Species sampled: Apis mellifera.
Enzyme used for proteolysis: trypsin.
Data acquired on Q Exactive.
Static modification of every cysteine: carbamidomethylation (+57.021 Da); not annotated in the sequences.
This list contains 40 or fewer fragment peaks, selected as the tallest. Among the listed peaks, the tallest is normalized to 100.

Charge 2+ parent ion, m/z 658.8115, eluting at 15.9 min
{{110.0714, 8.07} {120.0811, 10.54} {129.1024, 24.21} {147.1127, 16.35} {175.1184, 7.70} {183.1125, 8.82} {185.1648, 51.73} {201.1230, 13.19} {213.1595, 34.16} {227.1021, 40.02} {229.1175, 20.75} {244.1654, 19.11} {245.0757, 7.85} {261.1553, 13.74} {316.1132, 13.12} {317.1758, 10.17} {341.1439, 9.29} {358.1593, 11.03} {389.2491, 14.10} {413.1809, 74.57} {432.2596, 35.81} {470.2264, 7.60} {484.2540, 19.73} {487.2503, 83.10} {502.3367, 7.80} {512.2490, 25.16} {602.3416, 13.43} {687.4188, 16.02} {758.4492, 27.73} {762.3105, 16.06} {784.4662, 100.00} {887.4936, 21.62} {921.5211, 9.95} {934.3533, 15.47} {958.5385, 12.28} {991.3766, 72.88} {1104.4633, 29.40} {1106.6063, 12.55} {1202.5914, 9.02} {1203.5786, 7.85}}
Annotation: 147.11 = y1 | 487.25 = y4 | 762.31 = y6 | 934.35 = y8 | 991.38 = y9 | 1104.46 = y10 | 213.16 = b2 | 129.10 = y1-H2O | 470.23 = y4-NH3 | 185.16 = a2 | 341.14 = internal-PNE
Proposed sequence: IVIGGDCDPNEK (confident)
Modified residues: only the fixed ones | Precursor mass error: +0.5 ppm | Protein match: Aldehyde dehydrogenase (LOC411822, A0A7M7MNI1) | Location: 351-362 | Organism: Apis mellifera
Likely interfering peptide: LDEAEANALKGGK, charge 2, m/z 658.35; its peaks: 229.12 = b2 | 261.16 = y3 | 358.16 = b3 | 389.25 = y4 | 502.34 = y5 | 687.42 = y7 | 758.45 = y8 | 887.49 = y9 | 1202.59 = y12